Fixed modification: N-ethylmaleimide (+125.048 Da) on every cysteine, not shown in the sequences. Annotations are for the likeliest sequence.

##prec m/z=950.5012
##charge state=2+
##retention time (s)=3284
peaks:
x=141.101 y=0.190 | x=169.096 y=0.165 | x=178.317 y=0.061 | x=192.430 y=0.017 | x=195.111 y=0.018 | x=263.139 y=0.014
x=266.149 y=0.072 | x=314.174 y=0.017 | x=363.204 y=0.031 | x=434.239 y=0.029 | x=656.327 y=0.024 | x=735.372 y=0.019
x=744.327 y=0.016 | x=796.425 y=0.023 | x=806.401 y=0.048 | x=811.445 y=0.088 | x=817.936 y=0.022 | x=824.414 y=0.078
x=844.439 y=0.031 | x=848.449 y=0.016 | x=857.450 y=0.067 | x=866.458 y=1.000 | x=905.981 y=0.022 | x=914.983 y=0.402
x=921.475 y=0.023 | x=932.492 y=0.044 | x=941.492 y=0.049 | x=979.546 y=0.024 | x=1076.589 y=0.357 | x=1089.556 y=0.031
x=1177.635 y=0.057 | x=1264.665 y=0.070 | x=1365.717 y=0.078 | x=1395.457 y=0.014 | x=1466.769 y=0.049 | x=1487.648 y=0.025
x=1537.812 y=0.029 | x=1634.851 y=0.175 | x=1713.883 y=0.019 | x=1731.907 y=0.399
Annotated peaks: 263.139 (y2+); 811.445 (y7+); 979.546 (y9+); 1076.589 (y10+); 1177.635 (y11+); 1264.665 (y12+); 1365.717 (y13+); 1466.769 (y14+); 1537.812 (y15+); 1634.851 (y16+); 817.936 (y16++); 1731.907 (y17+); 866.458 (y17++); 914.983 (y18++); 169.096 (b2+); 266.149 (b3+); 363.204 (b4+); 434.239 (b5+); 824.414 (b9+); 921.475 (b10+); 1089.556 (b12+); 1713.883 (y17-H2O+); 857.450 (y17-H2O++); 905.981 (y18-H2O++); 806.401 (b9-H2O+); 141.101 (a2+); 796.425 (a9+); 941.492 (parent-H2O++); 195.111 (int PP)
ID: APPPATTSTPPAPPRPTPF
Assignment confidence: confident
PTMs: none
Share of listed intensity explained: 93%
Cleavages seen: 12 of 18
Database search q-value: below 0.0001
Species: Rhodotorula toruloides
Observed mass: 1898.988 Da
Peptide ends: one end was not made by the enzyme

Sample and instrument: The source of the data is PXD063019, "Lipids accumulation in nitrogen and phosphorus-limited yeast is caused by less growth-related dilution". Species in the dataset: Yarrowia lipolytica and Rhodotorula toruloides. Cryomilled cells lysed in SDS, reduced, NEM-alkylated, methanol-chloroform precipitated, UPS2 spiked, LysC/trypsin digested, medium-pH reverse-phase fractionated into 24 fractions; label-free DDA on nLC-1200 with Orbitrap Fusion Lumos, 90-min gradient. Sample details: strain: IFO0880; material: cells; method: label-free data-dependent acquisition, Orbitrap Fusion Lumos. Proteolysis: trypsin. For these spectra the fragmentation method was HCD.